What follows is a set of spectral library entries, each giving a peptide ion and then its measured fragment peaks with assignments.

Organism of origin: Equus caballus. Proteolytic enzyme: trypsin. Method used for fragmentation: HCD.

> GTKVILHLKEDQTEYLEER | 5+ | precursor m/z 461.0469
	mz:143.119 | I:6
	mz:158.093 | I:29 | ion:y1-NH3
	mz:159.076 | I:5 | ion:b2
	mz:167.082 | I:6
	mz:175.119 | I:100 | ion:y1
	mz:183.112 | I:5
	mz:185.165 | I:5
	mz:187.144 | I:26
	mz:195.113 | I:5
	mz:197.129 | I:4
	mz:199.181 | I:5
	mz:200.140 | I:4
	mz:213.088 | I:6 | ion:int. TE-H2O
	mz:215.139 | I:6
	mz:223.156 | I:5 | ion:int. LH-CO
	mz:227.103 | I:7
	mz:228.134 | I:7
	mz:231.098 | I:6 | ion:int. TE
	mz:251.150 | I:17 | ion:int. LH
	mz:269.125 | I:5
	mz:286.152 | I:7 | ion:y2-H2O
	mz:303.213 | I:7
	mz:304.162 | I:51 | ion:y2
	mz:364.235 | I:15 | ion:int. ILH
	mz:386.240 | I:13 | ion:b4
	mz:398.169 | I:5
	mz:415.194 | I:24 | ion:y3-H2O
	mz:416.181 | I:5 | ion:y3-NH3
	mz:416.298 | I:15
	mz:433.204 | I:60 | ion:y3
	mz:499.324 | I:6 | ion:b5
	mz:515.368 | I:16
	mz:534.305 | I:6
	mz:546.289 | I:15 | ion:y4
	mz:612.409 | I:4 | ion:b6
	mz:644.408 | I:7
	mz:723.357 | I:6
	mz:773.454 | I:6
	mz:853.466 | I:4
	mz:862.544 | I:6 | ion:b8
Confidence: near certain

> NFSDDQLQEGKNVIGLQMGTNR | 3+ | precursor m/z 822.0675
	mz:168.066 | I:5
	mz:175.087 | I:17
	mz:175.119 | I:19 | ion:y1
	mz:186.123 | I:16 | ion:int. GK
	mz:204.087 | I:6
	mz:217.097 | I:20
	mz:234.124 | I:83 | ion:a2
	mz:234.145 | I:5
	mz:240.133 | I:5
	mz:242.149 | I:6 | ion:int. QL
	mz:244.093 | I:16 | ion:int. DQ
	mz:245.092 | I:13 | ion:b2-NH3
	mz:258.108 | I:7 | ion:int. QE
	mz:262.119 | I:27 | ion:b2
	mz:302.135 | I:6
	mz:446.149 | I:11 | ion:int. SDDQ
	mz:447.230 | I:24 | ion:y4
	mz:559.239 | I:5
	mz:561.252 | I:4 | ion:y5-NH3
	mz:578.273 | I:30 | ion:y5
	mz:689.310 | I:5 | ion:y6-NH3
	mz:706.329 | I:29 | ion:y6
	mz:814.934 | I:5
	mz:819.414 | I:16 | ion:y7
	mz:859.416 | I:5 | ion:y8-NH3
	mz:876.436 | I:100 | ion:y8
	mz:878.429 | I:5
	mz:915.496 | I:5
	mz:935.479 | I:5
	mz:989.522 | I:55 | ion:y9
	mz:1058.529 | I:5 | ion:y19^2
	mz:1088.585 | I:16 | ion:y10
	mz:1097.496 | I:5
	mz:1102.044 | I:14 | ion:y20^2
	mz:1102.543 | I:23 | ion:y20^2 M+1
	mz:1202.643 | I:26 | ion:y11
	mz:1203.619 | I:16
	mz:1226.557 | I:6
	mz:1387.746 | I:17 | ion:y13
	mz:1516.786 | I:8 | ion:y14
Confidence: near certain